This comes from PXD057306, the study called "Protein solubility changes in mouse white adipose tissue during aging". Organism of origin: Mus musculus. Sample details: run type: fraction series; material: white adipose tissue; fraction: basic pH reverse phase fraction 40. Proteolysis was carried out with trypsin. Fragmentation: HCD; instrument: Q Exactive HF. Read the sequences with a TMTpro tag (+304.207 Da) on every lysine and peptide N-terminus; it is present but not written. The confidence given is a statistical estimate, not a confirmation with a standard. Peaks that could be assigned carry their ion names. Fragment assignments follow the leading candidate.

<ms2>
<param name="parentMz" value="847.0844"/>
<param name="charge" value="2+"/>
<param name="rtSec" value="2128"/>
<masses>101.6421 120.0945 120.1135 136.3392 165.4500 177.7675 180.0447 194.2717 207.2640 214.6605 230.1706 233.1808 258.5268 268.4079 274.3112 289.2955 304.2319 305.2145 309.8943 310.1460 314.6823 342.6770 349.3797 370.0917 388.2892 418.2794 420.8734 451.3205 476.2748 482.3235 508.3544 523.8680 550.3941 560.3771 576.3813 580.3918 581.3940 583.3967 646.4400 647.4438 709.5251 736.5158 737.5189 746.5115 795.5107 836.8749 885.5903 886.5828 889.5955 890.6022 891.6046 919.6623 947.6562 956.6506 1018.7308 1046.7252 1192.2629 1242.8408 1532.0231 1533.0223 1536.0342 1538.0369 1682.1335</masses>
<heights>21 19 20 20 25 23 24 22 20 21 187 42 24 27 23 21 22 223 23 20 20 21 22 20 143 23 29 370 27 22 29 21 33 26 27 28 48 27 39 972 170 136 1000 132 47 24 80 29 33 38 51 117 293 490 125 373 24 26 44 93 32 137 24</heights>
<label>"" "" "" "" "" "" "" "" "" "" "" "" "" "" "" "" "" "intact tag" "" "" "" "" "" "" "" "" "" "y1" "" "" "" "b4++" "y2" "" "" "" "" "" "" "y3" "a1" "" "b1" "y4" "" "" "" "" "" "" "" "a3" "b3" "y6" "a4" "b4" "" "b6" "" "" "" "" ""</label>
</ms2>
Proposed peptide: KPLVPVK
Match probability: 95%
Not ruled out: none
Modified residues: only the fixed ones | Molecular formula: C62[13C]21H144N12[15N]6O17 | Monoisotopic mass: 1692.1483 Da | Matched intensity: 69% | Cleavages seen: 5 of 6 | Measured neutral mass: 1692.154 Da